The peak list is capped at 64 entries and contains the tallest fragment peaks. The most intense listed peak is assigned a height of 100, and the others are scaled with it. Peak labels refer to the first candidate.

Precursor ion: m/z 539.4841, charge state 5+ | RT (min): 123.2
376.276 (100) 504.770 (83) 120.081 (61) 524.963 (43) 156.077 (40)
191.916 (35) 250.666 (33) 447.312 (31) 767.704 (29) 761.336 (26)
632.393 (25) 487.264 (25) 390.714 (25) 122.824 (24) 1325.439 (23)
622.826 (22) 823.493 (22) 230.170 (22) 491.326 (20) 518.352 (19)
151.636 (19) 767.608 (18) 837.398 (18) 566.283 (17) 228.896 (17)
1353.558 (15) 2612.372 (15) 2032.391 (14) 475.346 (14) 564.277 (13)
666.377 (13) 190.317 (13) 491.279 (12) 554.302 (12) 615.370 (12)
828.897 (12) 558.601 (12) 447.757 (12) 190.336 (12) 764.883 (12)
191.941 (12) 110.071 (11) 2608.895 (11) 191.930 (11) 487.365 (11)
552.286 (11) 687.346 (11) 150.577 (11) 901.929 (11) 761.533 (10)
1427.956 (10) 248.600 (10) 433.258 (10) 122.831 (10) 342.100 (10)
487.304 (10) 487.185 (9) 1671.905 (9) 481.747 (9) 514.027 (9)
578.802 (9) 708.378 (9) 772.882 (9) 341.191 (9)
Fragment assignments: 376.276: y1 +K[TMT6plex], 447.312: y2 +A, 518.352: y3 +A, 632.393: y4 +N, 666.377: b4, 390.714: b5++ +N, 504.770: b7++ +ID, 554.302: b8++ +V, 687.346: b10++ +LE[Cation:Al], 772.882: b12++ +GN, 837.398: b13++ +E, 615.370: y4-NH3, 110.071: H immonium, 120.081: F immonium, 230.170: cleaved tag
Leading candidate: [TMT6plex]-LGEHNIDVLEGNEQFINAAK[TMT6plex] plus an aluminium ion in place of three protons (+23.958 Da), site not determined (90%)
Species: Sus scrofa; Measured neutral mass: 2692.384 Da

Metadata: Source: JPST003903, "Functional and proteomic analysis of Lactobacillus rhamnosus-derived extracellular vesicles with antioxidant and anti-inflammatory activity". Source organism: Lacticaseibacillus rhamnosus. Sample conditions: strain: BS-Pro-8 (KCTC 15876BP); material: bacterial vesicles (extracellular vesicles and cell-derived vesicles, pooled); method: TMT 6-plex, nano-LC C18, Orbitrap Exploris 480; tmt channels: extracellular vesicles and cell-derived vesicles. Proteolysis was carried out with trypsin. Ion dissociation was performed by HCD.